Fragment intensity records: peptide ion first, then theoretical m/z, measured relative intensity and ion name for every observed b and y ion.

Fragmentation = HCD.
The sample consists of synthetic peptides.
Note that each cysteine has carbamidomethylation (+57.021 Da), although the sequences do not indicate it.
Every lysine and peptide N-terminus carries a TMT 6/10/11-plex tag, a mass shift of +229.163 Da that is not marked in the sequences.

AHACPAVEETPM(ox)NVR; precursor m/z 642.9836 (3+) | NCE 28
175.119 2 y1
255.155 2 b3(2+)
316.663 8 y5(2+)
335.171 47 b4(2+)
367.187 4 y6(2+)
383.697 11 b5(2+)
388.230 2 y3
419.216 100 b6(2+)
438.266 7 b2
468.750 30 b7(2+)
509.303 13 b3
533.271 24 b8(2+)
545.763 2 y9(2+)
597.792 21 b9(2+)
629.808 21 y11(2+)
632.318 33 y5
648.316 10 b10(2+)
669.334 40 b4
709.824 2 y12(2+)
733.366 16 y6
837.424 7 b6
862.409 23 y7
936.492 6 b7
991.451 38 y8
1065.535 2 b8
1090.520 17 y9
1161.557 4 y10
1194.578 4 b9
1258.610 8 y11

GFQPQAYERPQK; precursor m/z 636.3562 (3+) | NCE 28
287.192 17 b1
301.197 35 y3(2+)
376.276 25 y1
379.248 75 y4(2+)
434.260 24 b2
443.769 7 y5(2+)
504.334 6 y2
525.301 7 y6(2+)
560.819 10 y7(2+)
562.319 85 b3
601.387 100 y3
624.849 5 y8(2+)
653.841 73 b9(2+)
673.375 84 y9(2+)
737.404 13 y10(2+)
757.488 3 y4
766.396 5 b11(2+)
810.938 14 y11(2+)
858.467 15 b6
1021.530 5 b7
1150.573 9 b8
1345.743 5 y9

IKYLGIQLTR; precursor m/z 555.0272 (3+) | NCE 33
175.119 57 y1
276.167 4 y2
343.254 13 b1
350.760 23 b2(2+)
389.251 3 y3
432.291 31 b3(2+)
488.833 50 b4(2+)
517.344 42 b5(2+)
573.886 52 b6(2+)
630.393 5 y5
637.915 100 b7(2+)
660.914 41 y9(2+)
687.415 36 y6
694.458 44 b8(2+)
744.981 33 b9(2+)
800.499 9 y7
963.562 10 y8

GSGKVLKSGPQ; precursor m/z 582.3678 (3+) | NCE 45
147.076 31 y1
244.129 100 y2
287.192 25 b1
301.151 23 y3
374.224 17 b2
388.183 6 y4
394.755 29 b4(2+)
431.245 13 b3
444.289 40 b5(2+)
500.831 35 b6(2+)
657.929 5 y8(2+)
679.460 4 b7(2+)
686.440 7 y9(2+)
729.956 11 y10(2+)
745.441 32 y5
751.487 3 b9(2+)
788.503 28 b4
858.525 22 y6
887.571 18 b5
957.593 10 y7
1000.656 7 b6

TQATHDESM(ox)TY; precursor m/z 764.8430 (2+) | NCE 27
283.129 7 y2
430.164 7 y3
442.227 18 b6(2+)
506.749 41 b7(2+)
517.196 9 y4
530.314 7 b3
550.265 68 b8(2+)
623.782 100 b9(2+)
631.361 24 b4
674.306 79 b10(2+)
768.420 27 b5
883.447 28 b6
898.325 8 y7
1012.490 39 b7
1099.522 20 b8